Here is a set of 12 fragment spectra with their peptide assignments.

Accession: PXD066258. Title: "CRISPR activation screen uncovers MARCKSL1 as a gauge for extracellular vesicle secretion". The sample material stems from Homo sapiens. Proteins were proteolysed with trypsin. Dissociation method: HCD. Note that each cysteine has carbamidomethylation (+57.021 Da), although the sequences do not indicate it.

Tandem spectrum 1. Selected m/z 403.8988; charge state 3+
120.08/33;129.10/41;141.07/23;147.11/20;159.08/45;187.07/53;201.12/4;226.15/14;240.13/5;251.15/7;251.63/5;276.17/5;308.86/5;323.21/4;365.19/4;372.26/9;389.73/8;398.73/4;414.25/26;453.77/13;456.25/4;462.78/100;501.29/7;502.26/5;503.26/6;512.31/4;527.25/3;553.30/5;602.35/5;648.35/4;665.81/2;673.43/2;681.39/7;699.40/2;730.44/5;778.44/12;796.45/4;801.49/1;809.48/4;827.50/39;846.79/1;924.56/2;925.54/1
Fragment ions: 147.11 (y1); 372.26 (y3); 602.35 (y5); 730.44 (y6); 827.50 (y7); 414.25 (y7(2+)); 462.78 (y8(2+)); 308.86 (y8(3+)); 512.31 (y9(2+)); 187.07 (b2); 129.10 (y1-18); 809.48 (y7-18); 453.77 (y8-18(2+)); 159.08 (a2); 226.15 (int PK); 323.21 (int PPK); 456.25 (int PKET); 553.30 (int PPKET); 681.39 (int PKETPK)
Rank 1: GEVPPKETPKK, probability 99%
PTMs: none
Formula: C54H92N14O17
Explained intensity: 73%
Stretches of unproven order: G1-E2, E7-T8, P9-K10

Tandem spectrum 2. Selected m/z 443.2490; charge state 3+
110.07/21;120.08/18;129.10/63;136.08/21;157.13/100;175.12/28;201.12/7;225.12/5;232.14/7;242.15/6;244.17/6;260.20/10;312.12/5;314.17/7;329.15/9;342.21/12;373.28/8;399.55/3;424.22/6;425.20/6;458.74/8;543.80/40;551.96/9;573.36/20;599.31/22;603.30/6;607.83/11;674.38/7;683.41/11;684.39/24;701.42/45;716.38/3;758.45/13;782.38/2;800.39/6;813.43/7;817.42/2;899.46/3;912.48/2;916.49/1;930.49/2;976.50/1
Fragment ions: 175.12 (y1); 817.42 (y6); 916.49 (y7); 458.74 (y7(2+)); 543.80 (y9(2+)); 607.83 (y10(2+)); 242.15 (b2); 800.39 (y6-17); 899.46 (y7-17); 599.31 (y10-17(2+)); 225.12 (b2-17)
Rank 1: LQGLVEEVERR, probability 99%
PTMs: none
Formula: C56H98N18O19
Explained intensity: 22%
Stretches of unproven order: G3-L4, E6-R10

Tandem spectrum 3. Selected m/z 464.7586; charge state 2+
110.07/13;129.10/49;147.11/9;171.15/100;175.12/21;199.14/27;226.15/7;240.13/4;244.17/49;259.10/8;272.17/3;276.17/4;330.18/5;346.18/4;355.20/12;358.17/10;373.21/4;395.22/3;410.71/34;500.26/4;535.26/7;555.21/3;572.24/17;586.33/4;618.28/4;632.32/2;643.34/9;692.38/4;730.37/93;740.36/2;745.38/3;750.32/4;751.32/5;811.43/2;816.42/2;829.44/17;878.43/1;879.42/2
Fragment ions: 147.11 (y1); 244.17 (y2); 373.21 (y3); 643.34 (y6); 730.37 (y7); 829.44 (y8); 199.14 (b2); 129.10 (y1-18); 226.15 (y2-18); 355.20 (y3-18); 811.43 (y8-18); 171.15 (a2); 259.10 (int SGN); 358.17 (int VSGN)
Rank 1: VVSGNVEPK, probability 99%
PTMs: none
Formula: C40H69N11O14
Explained intensity: 72%
Stretches of unproven order: G4-V6

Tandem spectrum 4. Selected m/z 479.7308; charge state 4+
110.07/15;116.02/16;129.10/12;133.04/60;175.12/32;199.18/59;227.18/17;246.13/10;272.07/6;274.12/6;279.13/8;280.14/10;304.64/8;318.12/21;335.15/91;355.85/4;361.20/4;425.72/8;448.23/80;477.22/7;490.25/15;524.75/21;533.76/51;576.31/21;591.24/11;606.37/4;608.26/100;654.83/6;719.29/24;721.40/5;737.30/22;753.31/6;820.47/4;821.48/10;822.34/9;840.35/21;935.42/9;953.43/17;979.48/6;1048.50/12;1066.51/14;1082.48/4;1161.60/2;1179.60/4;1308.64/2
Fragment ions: 175.12 (y1); 335.15 (y2); 448.23 (y3); 608.26 (y4); 304.64 (y4(2+)); 737.30 (y5); 227.18 (b2); 606.37 (b5); 721.40 (b6); 361.20 (b6(2+)); 425.72 (b7(2+)); 979.48 (b8); 490.25 (b8(2+)); 1066.51 (b9); 533.76 (b9(2+)); 1179.60 (b10); 1308.64 (b11); 654.83 (b11(2+)); 318.12 (y2-17); 591.24 (y4-17); 719.29 (y5-18); 1048.50 (b9-18); 524.75 (b9-18(2+)); 1161.60 (b10-18); 199.18 (a2); 246.13 (int CL-28); 274.12 (int CL); 110.07 (immonium H); 133.04 (immonium C(cam))
Rank 1: LLKNHDEESLECLCR, probability 99%
PTMs: only the fixed ones
Formula: C78H130N24O28S2
Explained intensity: 81%
Stretches of unproven order: K3-H5

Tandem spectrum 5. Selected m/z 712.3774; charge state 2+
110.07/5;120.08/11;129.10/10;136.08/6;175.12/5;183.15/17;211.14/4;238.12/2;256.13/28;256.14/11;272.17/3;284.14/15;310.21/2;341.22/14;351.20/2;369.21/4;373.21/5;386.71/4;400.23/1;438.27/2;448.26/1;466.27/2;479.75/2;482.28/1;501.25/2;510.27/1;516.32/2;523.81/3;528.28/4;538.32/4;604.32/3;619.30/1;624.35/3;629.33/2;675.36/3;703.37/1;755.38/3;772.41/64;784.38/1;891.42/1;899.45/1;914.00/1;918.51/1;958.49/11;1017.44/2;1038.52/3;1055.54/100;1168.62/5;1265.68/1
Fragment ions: 175.12 (y1); 272.17 (y2); 400.23 (y3); 604.32 (y5); 675.36 (y6); 772.41 (y7); 386.71 (y7(2+)); 958.49 (y8); 479.75 (y8(2+)); 1055.54 (y9); 528.28 (y9(2+)); 1168.62 (y10); 1265.68 (y11); 256.13 (b3); 369.21 (b4); 466.27 (b5); 755.38 (y7-17); 1038.52 (y9-17); 238.12 (b3-18); 351.20 (b4-18); 448.26 (b5-18); 341.22 (a4); 438.27 (a5); 703.37 (precursor-18(2+)); 183.15 (int PL-28); 211.14 (int PL); 256.14 (int PW-28); 284.14 (int PW); 501.25 (int PAGFQ); 120.08 (immonium F)
Rank 1: TGPLPWPAGFQPR, probability 99%
PTMs: none
Formula: C68H98N18O16
Explained intensity: 86%
Stretches of unproven order: T1-G2, G9-F10

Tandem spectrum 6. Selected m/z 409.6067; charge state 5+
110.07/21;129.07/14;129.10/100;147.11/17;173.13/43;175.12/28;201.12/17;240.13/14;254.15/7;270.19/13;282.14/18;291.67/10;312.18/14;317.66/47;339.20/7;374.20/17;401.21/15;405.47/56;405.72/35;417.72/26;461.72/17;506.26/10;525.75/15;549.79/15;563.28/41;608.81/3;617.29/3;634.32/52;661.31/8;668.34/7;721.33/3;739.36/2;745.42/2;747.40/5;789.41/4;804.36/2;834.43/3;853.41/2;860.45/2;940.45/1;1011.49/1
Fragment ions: 175.12 (y1); 312.18 (y2); 506.26 (y4); 563.28 (y5); 282.14 (y5(2+)); 634.32 (y6); 317.66 (y6(2+)); 747.40 (y7); 374.20 (y7(2+)); 834.43 (y8); 417.72 (y8(2+)); 940.45 (b9); 1011.49 (b10); 617.29 (y6-17); 721.33 (b7-17); 461.72 (b9-18(2+)); 525.75 (b11-18(2+)); 129.07 (int AG); 173.13 (int SL-28); 201.12 (int SL); 110.07 (immonium H)
Rank 1: QSKDHAATTAGAASLAGGHHR, probability 90%
PTMs: none
Formula: C83H134N32O29
Explained intensity: 55%
Stretches of unproven order: Q1-T9, G11-A13, G18-H19

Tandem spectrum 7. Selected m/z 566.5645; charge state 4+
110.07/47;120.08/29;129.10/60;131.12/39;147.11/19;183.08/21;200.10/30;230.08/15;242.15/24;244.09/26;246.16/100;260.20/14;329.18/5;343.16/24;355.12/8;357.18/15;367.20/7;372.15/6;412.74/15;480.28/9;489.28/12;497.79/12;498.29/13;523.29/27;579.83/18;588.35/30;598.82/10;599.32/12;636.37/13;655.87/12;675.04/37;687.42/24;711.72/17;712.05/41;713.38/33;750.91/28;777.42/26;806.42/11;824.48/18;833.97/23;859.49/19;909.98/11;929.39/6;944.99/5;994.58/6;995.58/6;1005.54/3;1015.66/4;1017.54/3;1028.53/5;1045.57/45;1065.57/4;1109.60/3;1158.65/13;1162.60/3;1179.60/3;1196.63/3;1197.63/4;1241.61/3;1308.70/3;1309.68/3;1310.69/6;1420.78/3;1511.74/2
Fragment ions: 246.16 (y2); 489.28 (y4); 588.35 (y5); 687.42 (y6); 824.48 (y7); 412.74 (y7(2+)); 994.58 (y9); 497.79 (y9(2+)); 1109.60 (y10); 1196.63 (y11); 598.82 (y11(2+)); 242.15 (b2); 1179.60 (y11-17); 357.18 (int NEI); 372.15 (int QNE); 110.07 (immonium H); 498.29 (y9(2+) isotope); 599.32 (y11(2+) isotope); 995.58 (y9 isotope); 1197.63 (y11 isotope)
Rank 1: LQNEILKDLSDGIHVVKDAR, probability 90%
PTMs: none
Formula: C98H167N29O32
Explained intensity: 33%
Stretches of unproven order: L1-Q2, N3-L9, G12-I13, K17-D18, A19-R20

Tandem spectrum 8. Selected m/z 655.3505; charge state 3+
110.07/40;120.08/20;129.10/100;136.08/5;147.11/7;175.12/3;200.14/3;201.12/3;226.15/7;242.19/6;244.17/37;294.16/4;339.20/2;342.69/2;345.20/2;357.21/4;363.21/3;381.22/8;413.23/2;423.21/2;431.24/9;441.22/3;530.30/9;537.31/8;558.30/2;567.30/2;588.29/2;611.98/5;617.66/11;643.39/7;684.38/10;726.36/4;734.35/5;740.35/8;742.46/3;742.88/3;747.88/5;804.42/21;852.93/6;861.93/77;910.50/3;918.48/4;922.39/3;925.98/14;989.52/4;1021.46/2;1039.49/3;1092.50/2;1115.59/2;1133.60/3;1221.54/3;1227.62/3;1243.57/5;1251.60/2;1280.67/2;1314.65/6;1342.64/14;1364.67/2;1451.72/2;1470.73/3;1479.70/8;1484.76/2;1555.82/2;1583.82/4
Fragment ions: 147.11 (y1); 244.17 (y2); 381.22 (y3); 537.31 (y5); 684.38 (y6); 342.69 (y6(2+)); 918.48 (y8); 989.52 (y9); 747.88 (y13(2+)); 804.42 (y14(2+)); 861.93 (y15(2+)); 925.98 (y16(2+)); 617.66 (y16(3+)); 242.19 (b2); 357.21 (b3); 1133.60 (b10); 567.30 (b10(2+)); 1280.67 (b11); 1484.76 (b13); 742.88 (b13(2+)); 1583.82 (b14); 129.10 (y1-18); 226.15 (y2-18); 363.21 (y3-18); 852.93 (y15-18(2+)); 339.20 (b3-18); 1115.59 (b10-18); 558.30 (b10-18(2+)); 1555.82 (a14); 201.12 (int LS); 294.16 (int GVH); 441.22 (int FGVH); 110.07 (immonium H); 120.08 (immonium F)
Rank 1: LKDLSRFDASFFGVHPK, probability 99%
PTMs: none
Formula: C92H138N24O24
Explained intensity: 77%
Stretches of unproven order: S5-D8

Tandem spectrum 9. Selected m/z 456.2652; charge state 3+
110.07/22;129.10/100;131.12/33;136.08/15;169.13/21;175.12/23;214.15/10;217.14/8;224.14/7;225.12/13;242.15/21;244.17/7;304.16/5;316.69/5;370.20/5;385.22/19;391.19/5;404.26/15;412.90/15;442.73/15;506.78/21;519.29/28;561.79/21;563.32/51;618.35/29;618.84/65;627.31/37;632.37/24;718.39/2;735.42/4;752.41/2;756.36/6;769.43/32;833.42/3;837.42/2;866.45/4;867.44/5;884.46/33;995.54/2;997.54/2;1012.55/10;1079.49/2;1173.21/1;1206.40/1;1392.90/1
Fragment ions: 404.26 (y3); 519.29 (y4); 632.37 (y5); 316.69 (y5(2+)); 769.43 (y6); 385.22 (y6(2+)); 884.46 (y7); 442.73 (y7(2+)); 1012.55 (y8); 506.78 (y8(2+)); 563.32 (y9(2+)); 242.15 (b2); 735.42 (b6); 129.10 (y1-18); 752.41 (y6-17); 866.45 (y7-18); 867.44 (y7-17); 995.54 (y8-17); 618.35 (y10-18(2+)); 618.84 (y10-17(2+)); 224.14 (b2-18); 225.12 (b2-17); 718.39 (b6-17); 214.15 (a2); 110.07 (immonium H)
Rank 1: IQLKDHIDRTK, probability 99%
PTMs: none
Formula: C59H103N19O18
Explained intensity: 72%
Stretches of unproven order: I1-Q2, R9-K11

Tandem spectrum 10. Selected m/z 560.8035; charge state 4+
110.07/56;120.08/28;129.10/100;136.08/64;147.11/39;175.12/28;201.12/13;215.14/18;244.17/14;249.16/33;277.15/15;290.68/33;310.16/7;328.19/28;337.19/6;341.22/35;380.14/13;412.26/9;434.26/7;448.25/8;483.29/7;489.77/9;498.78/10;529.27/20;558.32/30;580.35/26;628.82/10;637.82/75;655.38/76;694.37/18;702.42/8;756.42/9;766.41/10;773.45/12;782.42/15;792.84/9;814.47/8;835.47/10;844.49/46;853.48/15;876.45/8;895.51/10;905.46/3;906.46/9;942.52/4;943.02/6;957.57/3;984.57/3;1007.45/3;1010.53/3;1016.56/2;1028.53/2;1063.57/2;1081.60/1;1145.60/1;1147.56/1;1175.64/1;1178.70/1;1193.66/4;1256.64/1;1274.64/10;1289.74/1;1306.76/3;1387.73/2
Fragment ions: 175.12 (y1); 1387.73 (y12); 694.37 (y12(2+)); 1028.53 (y18(2+)); 756.42 (b7); 853.48 (b8); 1016.56 (b9); 1145.60 (b10); 782.42 (b14(2+)); 773.45 (y7-17); 835.47 (b8-18); 136.08 (immonium Y)
Rank 1: ALKDSLQPYEAAYLSKSLSR, probability 90%
PTMs: none
Formula: C100H162N26O32
Explained intensity: 17%
Stretches of unproven order: A1-L2, K3-Q7, A11-L14, S15-S19

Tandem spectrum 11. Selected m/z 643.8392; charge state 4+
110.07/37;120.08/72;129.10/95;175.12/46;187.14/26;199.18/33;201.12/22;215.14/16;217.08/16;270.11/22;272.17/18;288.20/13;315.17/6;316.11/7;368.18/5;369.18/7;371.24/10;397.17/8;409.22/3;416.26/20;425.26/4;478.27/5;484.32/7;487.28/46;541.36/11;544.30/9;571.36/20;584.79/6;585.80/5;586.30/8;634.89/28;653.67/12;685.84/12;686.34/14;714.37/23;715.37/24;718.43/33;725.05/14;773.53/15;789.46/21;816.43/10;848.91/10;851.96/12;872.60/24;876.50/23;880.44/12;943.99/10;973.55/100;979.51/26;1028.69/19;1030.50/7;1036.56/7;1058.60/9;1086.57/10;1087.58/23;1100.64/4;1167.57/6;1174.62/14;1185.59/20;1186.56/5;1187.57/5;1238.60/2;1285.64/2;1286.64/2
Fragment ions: 175.12 (y1); 425.26 (y3); 943.99 (y15(2+)); 979.51 (y16(2+)); 1086.57 (y18(2+)); 217.08 (b2); 270.11 (b3-18); 315.17 (int ADK); 110.07 (immonium H); 120.08 (immonium F)
Rank 1: DTALTIAADKGHYKFCELLIHR, probability 90%
PTMs: only the fixed ones
Formula: C115H182N32O33S
Explained intensity: 22%
Stretches of unproven order: D1-T2, A3-L4, T5-I6, A8-L19, I20-H21

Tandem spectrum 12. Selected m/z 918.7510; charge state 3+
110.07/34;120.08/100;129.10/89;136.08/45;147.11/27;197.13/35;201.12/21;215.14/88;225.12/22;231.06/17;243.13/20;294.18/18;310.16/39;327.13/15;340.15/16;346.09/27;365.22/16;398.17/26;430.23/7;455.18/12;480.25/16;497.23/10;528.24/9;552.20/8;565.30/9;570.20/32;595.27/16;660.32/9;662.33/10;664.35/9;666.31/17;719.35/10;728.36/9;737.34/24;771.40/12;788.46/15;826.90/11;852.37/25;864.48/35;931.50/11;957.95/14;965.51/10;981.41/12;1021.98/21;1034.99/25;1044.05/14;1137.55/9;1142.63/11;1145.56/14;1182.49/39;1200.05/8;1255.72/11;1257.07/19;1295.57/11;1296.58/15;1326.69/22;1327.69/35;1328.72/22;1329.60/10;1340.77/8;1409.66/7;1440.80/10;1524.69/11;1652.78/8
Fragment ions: 147.11 (y1); 294.18 (y2); 365.22 (y3); 480.25 (y4); 595.27 (y5); 666.31 (y6); 737.34 (y7); 852.37 (y8); 981.41 (y9); 1182.49 (y11); 1295.57 (y12); 243.13 (b2); 129.10 (y1-18); 225.12 (b2-18); 340.15 (b3-18); 455.18 (b4-18); 570.20 (b5-18); 215.14 (a2); 346.09 (int DDD); 430.23 (int SVKD); 120.08 (immonium F); 1296.58 (y12 isotope)
Rank 1: ELDDDVTESVKDLLSNEDAADDAFK, probability 99%
PTMs: none
Formula: C115H180N28O50
Explained intensity: 49%
Stretches of unproven order: E1-L2, D3-L13, S15-N16